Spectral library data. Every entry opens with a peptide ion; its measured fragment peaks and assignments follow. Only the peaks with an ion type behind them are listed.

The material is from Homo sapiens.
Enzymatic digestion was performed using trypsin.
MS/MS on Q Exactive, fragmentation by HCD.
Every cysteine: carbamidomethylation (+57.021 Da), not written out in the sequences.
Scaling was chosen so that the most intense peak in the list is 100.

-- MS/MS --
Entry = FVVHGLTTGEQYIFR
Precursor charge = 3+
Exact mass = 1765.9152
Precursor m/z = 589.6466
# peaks
101.071,16 immonium Q
102.055,26 immonium E
110.071,21 immonium H
120.081,59 immonium F
136.076,42 immonium Y
159.076,15 internal-TG
175.119,32 y1
187.071,19 internal-GE
195.087,6 internal-HG
219.149,27 a2
237.134,8 internal-VH
247.144,14 b2
294.156,6 internal-VHG
305.161,16 y2-17
308.171,6 internal-HGL
322.187,57 y2
435.271,57 y3
483.270,12 b4
540.292,16 b5
598.334,100 y4
625.382,10 a6
653.376,28 b6
709.365,29 y5-17
726.391,57 y5
736.414,17 b7-18
754.423,13 b7
837.465,7 b8-18
855.433,11 y6
894.481,14 b9-18
912.459,28 y7
1013.508,9 y8
1041.535,16 b10
1169.596,9 b11
How sure: 99%

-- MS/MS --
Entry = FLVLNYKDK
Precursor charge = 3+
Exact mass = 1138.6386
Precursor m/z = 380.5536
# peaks
120.081,100 immonium F
129.102,21 y1-18
130.086,4 y1-17
136.076,4 immonium Y
147.113,5 y1
185.165,31 internal-LV-28
213.160,10 internal-LV
228.134,4 internal-LN
233.165,18 a2
261.160,5 b2
262.139,5 y2
292.165,4 internal-YK
390.234,5 y3
390.716,4 y6^2
521.235,3 internal-NYKD
553.297,9 y4
650.313,5 y5-17
667.340,23 y5
780.423,23 y6
879.493,3 y7
How sure: 99%

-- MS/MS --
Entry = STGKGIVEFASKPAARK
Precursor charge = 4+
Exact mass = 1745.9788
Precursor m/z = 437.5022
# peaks
102.055,18 immonium E
120.081,60 immonium F
129.102,100 y1-18
147.113,14 y1
161.092,33 a2
189.087,26 b2
207.112,15 b5-18^2
414.756,18 y8^2
488.289,29 y9^2
542.340,71 y5
543.804,11 y10-18^2
544.307,32 b6
552.811,18 y10^2
687.397,12 y13^2
757.465,12 y7
How sure: 99%

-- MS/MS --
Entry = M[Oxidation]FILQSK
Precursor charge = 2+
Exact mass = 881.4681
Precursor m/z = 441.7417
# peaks
120.081,16 immonium F
129.102,82 y1-18
130.086,27 y1-17
147.113,39 y1
216.134,17 y2-18
234.145,60 y2
267.116,77 a2
295.111,26 b2
344.194,43 y3-18
345.177,35 y3-17
362.203,27 y3
408.194,27 b3
409.742,100 p-64^2
475.287,100 y4
588.370,68 y5
735.439,26 y6
How sure: 98%